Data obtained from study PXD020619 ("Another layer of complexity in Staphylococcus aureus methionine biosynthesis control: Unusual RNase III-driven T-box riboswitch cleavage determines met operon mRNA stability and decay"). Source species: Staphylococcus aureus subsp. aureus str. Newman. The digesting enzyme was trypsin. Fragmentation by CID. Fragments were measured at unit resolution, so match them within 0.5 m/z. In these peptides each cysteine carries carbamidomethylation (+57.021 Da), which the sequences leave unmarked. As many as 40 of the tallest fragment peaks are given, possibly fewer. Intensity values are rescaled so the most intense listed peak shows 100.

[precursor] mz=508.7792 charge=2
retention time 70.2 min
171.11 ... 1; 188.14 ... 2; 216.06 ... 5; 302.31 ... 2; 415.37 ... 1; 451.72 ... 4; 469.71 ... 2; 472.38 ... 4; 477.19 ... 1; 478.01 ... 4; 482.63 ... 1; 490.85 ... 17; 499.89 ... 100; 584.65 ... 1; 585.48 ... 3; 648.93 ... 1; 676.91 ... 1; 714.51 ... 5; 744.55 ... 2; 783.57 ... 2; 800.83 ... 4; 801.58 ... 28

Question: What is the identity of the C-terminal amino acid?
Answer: Lysine, symbol K.

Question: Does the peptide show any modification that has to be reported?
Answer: Yes. Modification(s): a heavy SILAC label on K9.

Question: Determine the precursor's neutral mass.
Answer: Using (m/z − 1.00728) × 2, the mass is 1015.544 Da.

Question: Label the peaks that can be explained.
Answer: {"302.31": "y2", "415.37": "y3", "472.38": "y4", "585.48": "y5", "714.51": "y6", "801.58": "y7", "451.72": "y8^2+", "216.06": "b2", "783.57": "y7-18", "188.14": "a2", "499.89": "precursor-18^2+"}

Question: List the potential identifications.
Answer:
1) NTSEIGLFK(+8) | 99%

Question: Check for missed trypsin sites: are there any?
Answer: Count: 0.

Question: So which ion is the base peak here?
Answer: The peak at m/z 499.89 is the ion precursor-18^2+, which here means the whole peptide after loss of water.

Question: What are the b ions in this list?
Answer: b2.

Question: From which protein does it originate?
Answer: Alanine--tRNA ligase (alaS, A6QHF9), residues 674 to 682.